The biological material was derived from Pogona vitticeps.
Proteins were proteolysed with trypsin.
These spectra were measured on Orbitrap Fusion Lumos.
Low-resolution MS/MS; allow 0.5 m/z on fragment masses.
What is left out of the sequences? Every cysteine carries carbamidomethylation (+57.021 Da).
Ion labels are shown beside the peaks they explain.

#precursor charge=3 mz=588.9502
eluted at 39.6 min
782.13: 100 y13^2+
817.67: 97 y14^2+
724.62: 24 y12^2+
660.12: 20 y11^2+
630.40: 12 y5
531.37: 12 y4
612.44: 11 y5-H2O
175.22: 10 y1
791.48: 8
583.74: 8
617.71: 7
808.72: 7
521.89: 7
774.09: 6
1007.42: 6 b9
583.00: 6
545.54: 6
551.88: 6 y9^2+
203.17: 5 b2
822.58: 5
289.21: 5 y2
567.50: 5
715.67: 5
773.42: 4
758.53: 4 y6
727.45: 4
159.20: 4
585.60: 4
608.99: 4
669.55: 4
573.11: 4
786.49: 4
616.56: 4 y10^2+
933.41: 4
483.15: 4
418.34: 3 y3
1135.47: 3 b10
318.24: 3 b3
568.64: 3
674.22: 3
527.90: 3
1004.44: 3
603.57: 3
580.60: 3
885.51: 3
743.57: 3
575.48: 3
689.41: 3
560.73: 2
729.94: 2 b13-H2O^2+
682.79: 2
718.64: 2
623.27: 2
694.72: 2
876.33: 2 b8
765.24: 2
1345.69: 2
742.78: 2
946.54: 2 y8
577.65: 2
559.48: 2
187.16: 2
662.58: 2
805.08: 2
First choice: MADESERGMKVIENR (99%)
Formula: C70H121N23O26S2 | Theoretical neutral mass: 1763.8295 Da | Intensity explained: 67% | Backbone bonds with an ion: 14 of 14 | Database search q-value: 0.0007 | Protein's organism: Pogona vitticeps | Observed mass: 1763.829 Da | Order not fixed by the main ion series: none